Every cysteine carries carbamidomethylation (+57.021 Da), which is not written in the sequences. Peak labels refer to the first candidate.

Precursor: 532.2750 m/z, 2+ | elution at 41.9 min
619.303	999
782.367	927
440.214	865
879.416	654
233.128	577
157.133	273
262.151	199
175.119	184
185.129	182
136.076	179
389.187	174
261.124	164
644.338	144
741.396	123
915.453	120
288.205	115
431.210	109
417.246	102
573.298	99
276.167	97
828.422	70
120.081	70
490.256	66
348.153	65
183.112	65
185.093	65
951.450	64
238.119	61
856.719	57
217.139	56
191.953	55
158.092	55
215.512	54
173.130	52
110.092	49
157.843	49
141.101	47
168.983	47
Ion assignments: 175.119 (y1) | 288.205 (y2) | 417.246 (y3) | 619.303 (y5) | 782.367 (y6) | 879.416 (y7) | 440.214 (y7++) | 185.129 (b2) | 158.092 (y1-NH3) | 431.210 (y7-H2O++) | 157.133 (a2) | 233.128 (int(PY-CO)) | 261.124 (int(PY)) | 348.153 (int(PYS)) | 136.076 (imm. Y)
Peptide: LAPYSDELR, secure
PTMs: none
Calculated mass: 1062.5346 Da
Matched intensity: 74%
Backbone bonds with an ion: 6 of 8
Protein: Apolipoprotein A-I (APOA1, P02647)
Residues: 187-195
Organism: Homo sapiens
Measured neutral mass: 1062.535 Da

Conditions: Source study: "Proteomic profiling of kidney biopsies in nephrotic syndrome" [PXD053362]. The sample was sourced from Homo sapiens. The sample: material: laser-microdissected kidney biopsy tissue (FFPE); clinical group: idiopathic nephrotic syndrome. Proteolysis was carried out with trypsin. Instrument used: Orbitrap Exploris 480. Fragmentation used: HCD.